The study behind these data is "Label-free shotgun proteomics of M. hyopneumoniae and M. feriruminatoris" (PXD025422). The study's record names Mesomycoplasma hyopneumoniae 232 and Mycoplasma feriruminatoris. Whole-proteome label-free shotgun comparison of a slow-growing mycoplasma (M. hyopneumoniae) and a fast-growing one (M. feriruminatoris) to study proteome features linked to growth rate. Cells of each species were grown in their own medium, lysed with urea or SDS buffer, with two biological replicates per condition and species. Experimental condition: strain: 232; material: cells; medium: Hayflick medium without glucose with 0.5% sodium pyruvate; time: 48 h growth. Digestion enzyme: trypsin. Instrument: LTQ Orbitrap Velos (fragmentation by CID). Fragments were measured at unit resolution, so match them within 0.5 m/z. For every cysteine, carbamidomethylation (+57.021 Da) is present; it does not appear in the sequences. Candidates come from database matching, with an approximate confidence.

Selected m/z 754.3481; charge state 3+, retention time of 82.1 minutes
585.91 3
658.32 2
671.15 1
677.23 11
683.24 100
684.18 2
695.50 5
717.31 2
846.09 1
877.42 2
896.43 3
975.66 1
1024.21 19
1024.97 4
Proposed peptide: TLPGTTWDFHVEPDNFNDR - 0.90
Modified residues: none | Molecular formula: C101H141N27O33 | Error: +1.8 ppm | Bond coverage: 3 of 18 | Source protein: PB1 domain-containing protein (mhp683, Q5ZZM4) | Residues: 796-814 | Neutral mass: 2260.022 Da
Fragment ions:
585.91 3 none
658.32 2 none
671.15 1 none
677.23 11 y17-H2O+++
683.24 100 y17+++
684.18 2 none
695.50 5 y11++
717.31 2 none
846.09 1 none
877.42 2 none
896.43 3 y14++
975.66 1 none
1024.21 19 y17++
1024.97 4 none